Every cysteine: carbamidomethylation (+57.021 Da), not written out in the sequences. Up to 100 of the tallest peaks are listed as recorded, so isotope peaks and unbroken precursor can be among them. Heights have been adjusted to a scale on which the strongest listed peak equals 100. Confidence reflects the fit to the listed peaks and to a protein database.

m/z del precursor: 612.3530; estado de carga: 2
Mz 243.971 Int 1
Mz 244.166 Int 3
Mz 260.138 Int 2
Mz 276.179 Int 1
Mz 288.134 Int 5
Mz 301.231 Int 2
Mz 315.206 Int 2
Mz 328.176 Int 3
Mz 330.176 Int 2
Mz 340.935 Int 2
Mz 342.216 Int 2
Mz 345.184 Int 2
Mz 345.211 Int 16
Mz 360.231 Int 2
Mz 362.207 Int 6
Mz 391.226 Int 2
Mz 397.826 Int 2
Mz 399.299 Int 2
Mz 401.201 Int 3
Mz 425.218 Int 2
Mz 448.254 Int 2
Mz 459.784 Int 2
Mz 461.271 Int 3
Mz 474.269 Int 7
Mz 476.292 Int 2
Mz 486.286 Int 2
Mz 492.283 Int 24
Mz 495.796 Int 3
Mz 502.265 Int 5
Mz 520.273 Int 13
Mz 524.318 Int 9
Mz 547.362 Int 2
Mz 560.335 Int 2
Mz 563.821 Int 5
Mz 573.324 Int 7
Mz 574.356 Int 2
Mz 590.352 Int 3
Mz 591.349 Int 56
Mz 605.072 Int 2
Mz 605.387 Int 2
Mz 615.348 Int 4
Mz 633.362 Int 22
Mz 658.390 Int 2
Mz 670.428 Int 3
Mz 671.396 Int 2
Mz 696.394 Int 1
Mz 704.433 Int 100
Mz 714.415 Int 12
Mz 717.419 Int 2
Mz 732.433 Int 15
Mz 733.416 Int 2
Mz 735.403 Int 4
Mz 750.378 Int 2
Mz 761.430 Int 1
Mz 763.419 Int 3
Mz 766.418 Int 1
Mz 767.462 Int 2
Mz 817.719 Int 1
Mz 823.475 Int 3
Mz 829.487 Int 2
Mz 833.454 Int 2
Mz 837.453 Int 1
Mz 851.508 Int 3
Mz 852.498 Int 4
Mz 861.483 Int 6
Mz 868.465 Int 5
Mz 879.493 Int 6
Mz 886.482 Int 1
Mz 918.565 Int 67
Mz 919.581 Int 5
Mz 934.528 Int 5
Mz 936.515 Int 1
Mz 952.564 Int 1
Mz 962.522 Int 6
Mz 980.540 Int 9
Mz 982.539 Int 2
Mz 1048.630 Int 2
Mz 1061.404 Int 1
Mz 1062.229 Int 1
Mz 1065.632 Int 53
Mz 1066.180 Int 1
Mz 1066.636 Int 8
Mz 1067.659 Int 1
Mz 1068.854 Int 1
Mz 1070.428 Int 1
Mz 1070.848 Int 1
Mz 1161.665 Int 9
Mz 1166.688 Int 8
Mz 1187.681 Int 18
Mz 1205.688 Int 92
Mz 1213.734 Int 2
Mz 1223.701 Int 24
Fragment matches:
- y2, 244.166
- b3-H2O, 288.134
- y3, 345.211
- internal-FK(hib), 362.207
- y7^2, 459.784
- y4-H2O, 474.269
- y4, 492.283
- b4-H2O, 502.265
- b4, 520.273
- y8-H2O^2, 524.318
- internal-FK(hib)LV, 574.356
- y5, 591.349
- b5-H2O, 615.348
- b5, 633.362
- y6, 704.433
- b6-H2O, 714.415
- b6, 732.433
- b7-H2O, 861.483
- b7, 879.493
- y7, 918.565
- b8-H2O, 962.522
- b8, 980.540
- y8, 1065.632
- y8 13C, 1066.636
- y9, 1166.688
- prec, 1223.701
Assignment: GTFK(hib)LVFTPK
Estimated probability: 90%
Modified residues: hydroxyisobutyrylation on K4; Precursor mass error: -3.8 ppm; Cleavages seen: 8 of 9; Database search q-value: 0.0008; Protein match: Isocitrate dehydrogenase [NADP], mitochondrial (Idh2, P54071); Protein positions: 190-199; Neutral mass: 1222.691 Da; Termini: one end was not made by the enzyme

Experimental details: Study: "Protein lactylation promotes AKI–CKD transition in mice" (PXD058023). Species sampled: Mus musculus. Sample conditions: material: kidney. The proteins were cleaved with trypsin. The experiment used timsTOF Pro as its mass spectrometer. Fragment m/z values are singly charged equivalents where a charge could be assigned, and as recorded otherwise.